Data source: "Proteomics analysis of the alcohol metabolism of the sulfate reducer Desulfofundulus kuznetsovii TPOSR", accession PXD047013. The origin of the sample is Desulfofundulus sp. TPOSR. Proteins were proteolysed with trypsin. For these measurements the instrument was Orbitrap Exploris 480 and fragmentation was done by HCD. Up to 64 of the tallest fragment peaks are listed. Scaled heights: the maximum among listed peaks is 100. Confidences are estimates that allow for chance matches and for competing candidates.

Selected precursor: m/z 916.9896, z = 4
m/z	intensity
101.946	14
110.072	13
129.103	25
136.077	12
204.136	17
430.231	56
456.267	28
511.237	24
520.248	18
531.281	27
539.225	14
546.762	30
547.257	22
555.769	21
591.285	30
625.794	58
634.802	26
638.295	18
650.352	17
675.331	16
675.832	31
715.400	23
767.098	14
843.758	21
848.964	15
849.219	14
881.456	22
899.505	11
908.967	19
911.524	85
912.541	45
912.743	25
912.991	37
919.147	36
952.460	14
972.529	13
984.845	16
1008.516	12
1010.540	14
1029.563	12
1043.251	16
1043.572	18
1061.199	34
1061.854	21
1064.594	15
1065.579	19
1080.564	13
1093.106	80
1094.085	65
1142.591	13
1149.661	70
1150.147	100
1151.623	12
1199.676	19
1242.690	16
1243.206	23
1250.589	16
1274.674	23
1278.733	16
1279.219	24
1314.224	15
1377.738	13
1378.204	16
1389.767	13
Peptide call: SGEHQVSLNSAASVIGALDKD[Methyl]RYEVIPVAITPEGK
ID confidence: 0.15
Close rivals: SGEHQVSLNSAASVIGALD[Methyl]KDRYEVIPVAITPEGK (confidence 0.10); SGEHQVSLNSAASVIGALDKDRYE[Methyl]VIPVAITPEGK (confidence 0.05)
The fragments leave the site open.
Identified fragments (top candidate): 911.52 = y9+, 1093.11 = y20++, 625.79 = b13-H2O++, 430.23 = y4+, 912.99 = precursor-NH3++++ 13C, 591.29 = b12++, 546.76 = b11-H2O++, 456.27 = y9++, 531.28 = y5+, 634.80 = b13++, 912.74 = precursor-NH3++++, 129.10 = y1-H2O+, 511.24 = b10-H2O++, 715.40 = y7+, 547.26 = b11-NH3++, 555.77 = b11++, 520.25 = b10++, 638.30 = b6+, 204.14 = y2+, 675.33 = b14-H2O++, 1242.69 = y23++, 1250.59 = b13-H2O+, 1064.59 = y19++, 539.23 = b5+, 952.46 = b9+, 110.07 = Imm-H, 972.53 = y17++, 136.08 = Imm-Y